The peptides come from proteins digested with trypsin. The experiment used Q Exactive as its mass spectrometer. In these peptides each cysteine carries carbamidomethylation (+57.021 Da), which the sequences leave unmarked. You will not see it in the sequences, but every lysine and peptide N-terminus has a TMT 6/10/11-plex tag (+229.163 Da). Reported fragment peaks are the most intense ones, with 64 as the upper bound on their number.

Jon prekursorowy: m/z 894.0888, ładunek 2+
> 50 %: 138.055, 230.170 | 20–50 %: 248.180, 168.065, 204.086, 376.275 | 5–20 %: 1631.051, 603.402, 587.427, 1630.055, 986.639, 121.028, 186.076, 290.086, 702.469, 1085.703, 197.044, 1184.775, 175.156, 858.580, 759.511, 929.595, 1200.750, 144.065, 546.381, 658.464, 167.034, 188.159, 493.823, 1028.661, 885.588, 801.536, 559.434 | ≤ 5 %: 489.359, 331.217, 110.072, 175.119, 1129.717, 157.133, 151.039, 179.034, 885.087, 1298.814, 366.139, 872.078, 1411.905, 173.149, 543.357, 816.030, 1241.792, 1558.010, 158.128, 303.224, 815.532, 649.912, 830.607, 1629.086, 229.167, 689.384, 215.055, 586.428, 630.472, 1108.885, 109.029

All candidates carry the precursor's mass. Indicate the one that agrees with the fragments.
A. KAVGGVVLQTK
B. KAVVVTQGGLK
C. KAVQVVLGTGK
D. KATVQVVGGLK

The peptide is KATVQVVGGLK (D). Series b and y, matched ions: 6 for A, 13 for B, 7 for C and 23 for D.

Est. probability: 0.99
Marked peaks:
whole tag: 230.17
y1: 376.28
y4: 603.40
b1: 587.43
b5: 986.64
y5: 702.47
b6: 1085.70
b7: 1184.78
b4: 858.58
b3: 759.51
y7: 929.60
y10: 1200.75
y3: 546.38
b2: 658.46
b5++: 493.82
y8: 1028.66
parent-H2O++ 13C: 885.59
y6: 801.54
a1: 559.43
y2: 489.36
y9: 1129.72
parent-H2O++: 885.09
b9: 1298.81
b10: 1411.91
b6++: 543.36
b8: 1241.79
b9++: 649.91
a2: 630.47